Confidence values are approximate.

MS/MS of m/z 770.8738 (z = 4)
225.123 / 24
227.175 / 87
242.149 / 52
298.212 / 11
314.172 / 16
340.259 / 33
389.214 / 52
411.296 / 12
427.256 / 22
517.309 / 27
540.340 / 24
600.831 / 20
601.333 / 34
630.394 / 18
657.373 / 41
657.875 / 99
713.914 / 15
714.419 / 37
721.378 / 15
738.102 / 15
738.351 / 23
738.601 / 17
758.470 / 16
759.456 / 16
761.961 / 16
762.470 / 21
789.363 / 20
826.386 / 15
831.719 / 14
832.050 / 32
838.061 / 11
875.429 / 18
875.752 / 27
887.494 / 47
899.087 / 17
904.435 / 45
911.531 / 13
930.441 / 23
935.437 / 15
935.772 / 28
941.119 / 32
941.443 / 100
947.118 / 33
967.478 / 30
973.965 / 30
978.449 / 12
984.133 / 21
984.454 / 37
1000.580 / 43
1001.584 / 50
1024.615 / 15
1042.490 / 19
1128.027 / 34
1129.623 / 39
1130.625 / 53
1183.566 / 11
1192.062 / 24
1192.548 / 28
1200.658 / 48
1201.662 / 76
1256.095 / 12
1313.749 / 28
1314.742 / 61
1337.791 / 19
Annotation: 242.149 is b2, 904.435 is y23 3+, 1128.027 is y19 2+, 947.118 is y24 3+, 973.965 is y16 2+, 967.478 is y7, 225.123 is b2-NH3, 1192.062 is y20 2+, 930.441 is y15 2+, 1042.490 is y17 2+, 875.429 is y22 3+, 1256.095 is y21 2+
Candidates:
1) LQQSLQQGNHSSGSNRLYDLYWQAMR [fairly high]
Theoretical neutral mass: 3079.4682 Da
Intensity explained: 18%
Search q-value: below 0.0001
Source protein: Myb-binding protein 1A (Mybbp1a, Q7TPV4)
Protein's organism: Mus musculus
Likely interfering peptide: ILLAELEQLKGQGK, 2+, precursor 770.46. Ions: 227.175 is b2, 340.259 is b3, 389.214 is y4, 411.296 is b4, 517.309 is y5, 540.340 is b5, 630.394 is y6, 887.494 is y8, 1000.580 is y9, 1129.623 is y10, 1200.658 is y11, 1313.749 is y12

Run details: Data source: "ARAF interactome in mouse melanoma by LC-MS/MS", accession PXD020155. The sample comes from Mus musculus. Conditions of this sample: strain: NRAS-mutated mouse melanoma cells; material: cultured melanoma cells; medium: HAM F-12 with 10% fetal bovine serum; extract: anti-ARAF immunoprecipitation, on-bead tryptic digest. Proteins were cut into peptides with trypsin. Instrument and fragmentation method: Q Exactive HF-X, HCD.